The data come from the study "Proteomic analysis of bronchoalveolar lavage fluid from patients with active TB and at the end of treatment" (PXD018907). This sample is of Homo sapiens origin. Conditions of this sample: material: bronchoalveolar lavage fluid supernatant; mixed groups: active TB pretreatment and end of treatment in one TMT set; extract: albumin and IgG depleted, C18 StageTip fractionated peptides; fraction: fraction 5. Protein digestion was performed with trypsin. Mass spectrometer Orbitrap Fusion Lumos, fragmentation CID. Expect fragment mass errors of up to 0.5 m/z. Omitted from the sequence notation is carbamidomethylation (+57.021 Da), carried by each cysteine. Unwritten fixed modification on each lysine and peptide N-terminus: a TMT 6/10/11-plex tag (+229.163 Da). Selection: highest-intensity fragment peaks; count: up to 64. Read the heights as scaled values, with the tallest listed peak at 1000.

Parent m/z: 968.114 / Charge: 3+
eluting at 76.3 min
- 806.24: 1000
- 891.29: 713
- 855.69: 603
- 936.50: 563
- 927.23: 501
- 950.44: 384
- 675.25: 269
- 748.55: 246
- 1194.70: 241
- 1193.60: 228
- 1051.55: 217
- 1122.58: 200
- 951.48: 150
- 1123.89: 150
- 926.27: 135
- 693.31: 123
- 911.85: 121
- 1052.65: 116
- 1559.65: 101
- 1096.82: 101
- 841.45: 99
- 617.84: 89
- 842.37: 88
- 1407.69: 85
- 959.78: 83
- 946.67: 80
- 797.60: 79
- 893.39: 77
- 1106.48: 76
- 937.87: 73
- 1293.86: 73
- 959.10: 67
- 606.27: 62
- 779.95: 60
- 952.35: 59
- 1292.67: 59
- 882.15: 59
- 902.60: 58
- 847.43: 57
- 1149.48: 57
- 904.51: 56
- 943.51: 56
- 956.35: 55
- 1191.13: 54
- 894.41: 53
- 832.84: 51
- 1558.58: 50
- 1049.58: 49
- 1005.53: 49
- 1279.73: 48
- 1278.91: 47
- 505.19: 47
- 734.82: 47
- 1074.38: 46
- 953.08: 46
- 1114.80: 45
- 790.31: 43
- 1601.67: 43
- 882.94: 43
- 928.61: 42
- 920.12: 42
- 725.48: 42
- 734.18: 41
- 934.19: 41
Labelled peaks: 505.19: y5, 606.27: y6, 617.84: b8++, 675.25: b4, 693.31: y7, 748.55: b10++, 790.31: b5, 806.24: b11++ or y8, 855.69: b12++, 891.29: b13++, 893.39: y9, 894.41: y9 isotope, 926.27: b14++, 927.23: b6, 950.44: y10, 951.48: y10 isotope, 1005.53: b16++, 1051.55: y11, 1052.65: y11 isotope, 1074.38: b7, 1122.58: y12, 1193.60: y13, 1292.67: y14, 1407.69: y15
Ranking:
1. LCGDDHFCNFDVAATGSLSTGTATR - secure
Mods: only the fixed ones
Chemical formula: C118[13C]4H189N34[15N]O43S2
Theoretical neutral mass: 2901.3224 Da
Bonds covered: 15 of 24
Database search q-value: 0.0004
Organism: Homo sapiens
Neutral mass: 2901.320 Da
Stretches of unproven order: L1-D4, N9-F10, S17-L18, G21-R25